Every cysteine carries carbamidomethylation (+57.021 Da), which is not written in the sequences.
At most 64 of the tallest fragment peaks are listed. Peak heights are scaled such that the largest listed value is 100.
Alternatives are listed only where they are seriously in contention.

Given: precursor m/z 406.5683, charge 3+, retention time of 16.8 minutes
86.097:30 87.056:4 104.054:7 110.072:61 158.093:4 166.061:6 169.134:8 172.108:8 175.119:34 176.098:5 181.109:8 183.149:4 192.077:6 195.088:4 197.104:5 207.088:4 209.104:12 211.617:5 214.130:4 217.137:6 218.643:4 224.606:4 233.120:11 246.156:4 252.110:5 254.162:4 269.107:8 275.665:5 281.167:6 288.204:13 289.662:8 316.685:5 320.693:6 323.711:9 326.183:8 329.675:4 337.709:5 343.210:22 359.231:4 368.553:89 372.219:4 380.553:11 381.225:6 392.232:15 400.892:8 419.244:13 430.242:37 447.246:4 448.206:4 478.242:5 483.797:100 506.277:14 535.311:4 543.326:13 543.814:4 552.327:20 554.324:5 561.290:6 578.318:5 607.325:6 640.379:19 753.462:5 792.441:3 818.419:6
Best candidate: [Carbamyl]-AHGRIPLSPAR 90%
Modifications: carbamylation on the N-terminus | Elemental formula: C52H88N20O14 | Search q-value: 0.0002 | Taxon: Candidatus Nitrospira
What each peak is: {"y9 2+": 483.797, "y10 3+": 368.553, "immonium H": 110.072, "y4": 430.242, "y1": 175.119, "immonium L/I": 86.097, "y3": 343.210, "y10 2+": 552.327, "y6": 640.379, "y5": 543.326, "b4 2+": 233.120, "p-NH3 3+": 400.892, "y3 2+": 172.108, "b5 2+": 289.662, "y3-NH3": 326.183, "y6 2+": 320.693, "b5-NH3": 561.290, "b5": 578.318, "y7": 753.462, "b2": 252.110, "internal HG": 195.088, "y1-NH3": 158.093, "internal GR": 214.130, "a1": 87.056, "b6-NH3 2+": 329.675, "b4-NH3 2+": 224.606, "y2": 246.156, "y10-NH3 2+": 543.814, "b4-NH3": 448.206}

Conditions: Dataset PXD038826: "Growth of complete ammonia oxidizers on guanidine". The sample comes from Candidatus Nitrospira inopinata. Cells lysed in urea/thiourea, reduced with DTT, alkylated with iodoacetamide, trypsin digested, desalted on C18 ZipTips; nanoLC-MS on Q Exactive HF, Orbitrap MS 350-1550 m/z at 120,000 resolution. The sample was digested using trypsin. Instrument: Q Exactive HF; fragmentation: HCD.